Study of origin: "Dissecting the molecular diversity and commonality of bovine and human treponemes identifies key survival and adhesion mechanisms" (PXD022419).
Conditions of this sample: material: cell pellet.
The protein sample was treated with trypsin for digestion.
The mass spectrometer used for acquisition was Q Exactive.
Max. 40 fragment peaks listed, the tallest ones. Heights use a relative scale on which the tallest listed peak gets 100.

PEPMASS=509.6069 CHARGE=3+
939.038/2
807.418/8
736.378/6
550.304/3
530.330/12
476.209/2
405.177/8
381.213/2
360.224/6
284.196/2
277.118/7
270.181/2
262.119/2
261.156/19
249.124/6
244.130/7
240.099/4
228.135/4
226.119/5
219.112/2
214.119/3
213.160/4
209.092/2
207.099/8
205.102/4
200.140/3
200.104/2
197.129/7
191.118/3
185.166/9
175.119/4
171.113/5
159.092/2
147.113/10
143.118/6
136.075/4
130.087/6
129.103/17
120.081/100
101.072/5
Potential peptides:
  FEQAFFNLGLVNK - confident, 99%
Mods: none
Monoisotopic mass: 1525.7929 Da
Mass error: +3.9 ppm
Bond coverage: 7 of 12
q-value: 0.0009
Residues whose order the peaks leave open: F1-E2, F5-L8, G9-L10
Interpreted peaks:
101.072,immonium Q
120.081,immonium F
129.103,y1-H2O
130.087,y1-NH3
143.118,int(LG-CO)
147.113,y1
171.113,int(LG)
185.166,int(LV-CO)
191.118,int(AF-CO)
200.104,int(QA)
200.140,int(NL-CO)
213.160,int(LV)
214.119,int(VN)
219.112,int(AF)
228.135,int(NL)
244.130,y2-NH3
249.124,a2
261.156,y2
262.119,int(FN)
270.181,int(GLV)
277.118,b2
284.196,int(LGL)
360.224,y3
405.177,b3
476.209,b4
530.330,y5